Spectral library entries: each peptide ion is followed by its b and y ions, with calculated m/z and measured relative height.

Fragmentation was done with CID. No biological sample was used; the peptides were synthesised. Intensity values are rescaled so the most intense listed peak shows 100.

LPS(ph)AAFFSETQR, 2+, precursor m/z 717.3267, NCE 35
BEGIN PEAKS
211.14 = 3 "b2"
303.18 = 6 "y2"
378.14 = 5 "b3"
384.19 = 1 "y6 2+"
404.23 = 26 "y3"
449.18 = 5 "b4"
457.72 = 12 "y7 2+"
493.24 = 4 "y8 2+"
520.22 = 21 "b5"
528.76 = 4 "y9 2+"
533.27 = 20 "y4"
612.26 = 47 "y10 2+"
620.30 = 84 "y5"
660.78 = 66 "y11 2+"
667.29 = 12 "b6"
767.37 = 94 "y6"
814.35 = 6 "b7"
901.39 = 1 "b8"
914.44 = 100 "y7"
985.47 = 27 "y8"
1030.43 = 3 "b9"
1056.51 = 20 "y9"
1223.51 = 10 "y10"
1259.53 = 2 "b11"
END PEAKS

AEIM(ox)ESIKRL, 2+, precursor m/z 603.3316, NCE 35
BEGIN PEAKS
201.09 = 7 "b2"
288.20 = 14 "y2"
314.17 = 4 "b3"
416.30 = 14 "y3"
446.75 = 21 "y7 2+"
461.21 = 4 "b4"
503.29 = 100 "y8 2+"
529.38 = 11 "y4"
537.78 = 29 "b9 2+"
567.81 = 11 "y9 2+"
616.41 = 21 "y5"
745.46 = 25 "y6"
892.49 = 14 "y7"
1005.58 = 7 "y8"
END PEAKS

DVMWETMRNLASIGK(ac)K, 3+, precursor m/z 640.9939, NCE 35
BEGIN PEAKS
215.10 = 9 "b2"
244.17 = 2 "y4 2+"
287.68 = 2 "y5 2+"
317.22 = 12 "y2"
323.20 = 2 "y6 2+"
346.14 = 7 "b3"
374.24 = 49 "y3"
379.74 = 2 "y7 2+"
436.76 = 2 "y8 2+"
487.32 = 24 "y4"
514.81 = 5 "y9 2+"
525.23 = 16 "b8 2+"
532.22 = 15 "b4"
574.36 = 99 "y5"
580.33 = 8 "y10 2+"
582.25 = 36 "b9 2+"
630.86 = 13 "y11 2+"
645.39 = 6 "y6"
661.27 = 6 "b5"
674.31 = 96 "b11 2+"
695.38 = 35 "y12 2+"
717.83 = 27 "b12 2+"
758.48 = 7 "y7"
762.31 = 3 "b6"
774.37 = 9 "b13 2+"
788.42 = 64 "y13 2+"
802.88 = 9 "b14 2+"
853.94 = 100 "y14 2+"
872.52 = 16 "y8"
887.93 = 13 "b15 2+"
893.35 = 3 "b7"
903.47 = 3 "y15 2+"
1049.45 = 4 "b8"
1163.50 = 14 "b9"
1276.58 = 2 "b10"
1347.62 = 2 "b11"
END PEAKS

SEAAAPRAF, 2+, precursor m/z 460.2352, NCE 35
BEGIN PEAKS
166.09 = 16 "y1"
217.08 = 46 "b2"
281.16 = 4 "y5 2+"
288.12 = 32 "b3"
352.20 = 12 "y7 2+"
359.16 = 30 "b4"
377.70 = 2 "b8 2+"
430.19 = 48 "b5"
490.28 = 100 "y4"
561.31 = 54 "y5"
632.35 = 38 "y6"
703.39 = 78 "y7"
754.38 = 4 "b8"
END PEAKS